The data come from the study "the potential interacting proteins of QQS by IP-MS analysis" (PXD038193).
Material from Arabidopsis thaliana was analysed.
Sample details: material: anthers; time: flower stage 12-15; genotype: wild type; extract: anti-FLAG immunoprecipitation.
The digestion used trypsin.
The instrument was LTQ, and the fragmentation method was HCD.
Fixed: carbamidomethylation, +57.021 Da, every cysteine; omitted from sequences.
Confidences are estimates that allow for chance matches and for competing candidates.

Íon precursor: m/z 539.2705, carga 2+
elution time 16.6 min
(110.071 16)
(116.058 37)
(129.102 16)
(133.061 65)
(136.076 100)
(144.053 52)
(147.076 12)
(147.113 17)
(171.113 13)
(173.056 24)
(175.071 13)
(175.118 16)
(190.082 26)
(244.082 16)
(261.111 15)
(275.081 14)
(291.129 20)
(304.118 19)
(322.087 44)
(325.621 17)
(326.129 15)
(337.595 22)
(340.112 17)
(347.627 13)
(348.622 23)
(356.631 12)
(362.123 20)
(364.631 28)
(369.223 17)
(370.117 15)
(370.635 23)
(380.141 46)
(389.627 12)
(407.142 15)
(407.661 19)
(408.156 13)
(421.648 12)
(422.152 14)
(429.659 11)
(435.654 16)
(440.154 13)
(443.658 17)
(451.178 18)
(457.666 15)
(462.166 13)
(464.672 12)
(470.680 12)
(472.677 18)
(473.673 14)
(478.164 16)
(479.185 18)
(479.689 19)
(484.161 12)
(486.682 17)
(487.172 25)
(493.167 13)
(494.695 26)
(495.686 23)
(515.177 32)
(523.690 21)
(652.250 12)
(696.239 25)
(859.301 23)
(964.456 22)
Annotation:
mz,ion
175.118,y1+
964.456,y9+
171.113,b2+
ID: IGDSCAVLSR
Assignment confidence: outside chance